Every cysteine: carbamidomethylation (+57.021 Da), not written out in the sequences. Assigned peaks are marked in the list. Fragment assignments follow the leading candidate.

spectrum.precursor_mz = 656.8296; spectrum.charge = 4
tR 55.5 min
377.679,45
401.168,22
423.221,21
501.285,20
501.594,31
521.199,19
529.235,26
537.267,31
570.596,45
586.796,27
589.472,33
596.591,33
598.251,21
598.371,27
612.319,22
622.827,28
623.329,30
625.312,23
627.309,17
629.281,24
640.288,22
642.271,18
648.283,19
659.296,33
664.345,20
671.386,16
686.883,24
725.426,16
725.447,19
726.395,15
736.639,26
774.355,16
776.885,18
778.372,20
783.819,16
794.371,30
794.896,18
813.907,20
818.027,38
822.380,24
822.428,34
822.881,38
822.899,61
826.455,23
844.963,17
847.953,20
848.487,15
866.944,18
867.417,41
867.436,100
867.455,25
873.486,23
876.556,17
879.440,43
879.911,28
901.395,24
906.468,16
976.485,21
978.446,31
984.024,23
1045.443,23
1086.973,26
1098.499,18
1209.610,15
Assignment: no reliable match

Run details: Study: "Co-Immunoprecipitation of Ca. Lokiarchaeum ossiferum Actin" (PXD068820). Organism of origin: Candidatus Lokiarchaeum ossiferum. Recorded for this sample: material: formaldehyde-crosslinked cell lysate; treatment: anti-Lokiactin antibody pull-down; extract: immunoprecipitation, on-bead digest. Digest: trypsin. These spectra were measured on timsTOF HT.